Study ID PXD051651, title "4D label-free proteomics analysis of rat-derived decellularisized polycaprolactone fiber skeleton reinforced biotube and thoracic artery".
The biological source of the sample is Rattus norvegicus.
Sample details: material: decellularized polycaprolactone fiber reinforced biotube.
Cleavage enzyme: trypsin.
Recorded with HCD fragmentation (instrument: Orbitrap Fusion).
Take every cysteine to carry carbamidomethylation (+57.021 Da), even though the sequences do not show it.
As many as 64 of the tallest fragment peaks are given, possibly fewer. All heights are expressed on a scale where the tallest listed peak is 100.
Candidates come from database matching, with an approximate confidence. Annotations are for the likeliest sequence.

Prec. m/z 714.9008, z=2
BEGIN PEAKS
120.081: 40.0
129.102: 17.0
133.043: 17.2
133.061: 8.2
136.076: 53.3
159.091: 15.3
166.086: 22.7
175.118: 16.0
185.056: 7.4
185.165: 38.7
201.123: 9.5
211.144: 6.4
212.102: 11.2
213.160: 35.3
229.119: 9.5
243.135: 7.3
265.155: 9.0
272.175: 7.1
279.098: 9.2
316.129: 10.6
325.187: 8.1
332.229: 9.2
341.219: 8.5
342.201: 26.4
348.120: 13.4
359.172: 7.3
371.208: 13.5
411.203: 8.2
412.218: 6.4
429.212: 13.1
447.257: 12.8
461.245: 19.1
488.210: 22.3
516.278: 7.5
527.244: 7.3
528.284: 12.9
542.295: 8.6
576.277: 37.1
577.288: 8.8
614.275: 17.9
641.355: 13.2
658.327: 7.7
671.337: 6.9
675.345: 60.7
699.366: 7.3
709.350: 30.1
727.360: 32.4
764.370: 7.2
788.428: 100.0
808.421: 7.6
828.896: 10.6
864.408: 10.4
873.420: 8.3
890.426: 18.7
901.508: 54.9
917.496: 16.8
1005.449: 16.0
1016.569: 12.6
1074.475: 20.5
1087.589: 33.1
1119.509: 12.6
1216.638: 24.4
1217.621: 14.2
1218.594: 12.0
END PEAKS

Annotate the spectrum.
y1 at 175.118 | y5 at 461.245 | y6 at 576.277 | y7 at 675.345 | y8 at 788.428 | y9 at 901.508 | y10 at 1087.589 | y11 at 1216.638 | b2 at 213.160 | b3 at 342.201 | b4 at 528.284 | b5 at 641.355 | y7-NH3 at 658.327 | a2 at 185.165 | internal LE at 243.135 | internal EW at 316.129 | internal LEW-H2O at 411.203 | internal LEW at 429.212 | internal LEWL at 542.295 | immonium W at 159.091

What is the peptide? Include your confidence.
VLEWLLVDASGAR [0.90]

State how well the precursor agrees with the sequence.
The calculated m/z equals 714.8959; accordingly, the error equals +6.8 ppm.

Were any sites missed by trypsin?
No missed sites.

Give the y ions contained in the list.
y1, y5, y6, y7, y8, y9, y10 and y11.

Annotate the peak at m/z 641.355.
m/z 641.355: b5, the first 5 residues (VLEWL), charge 1+.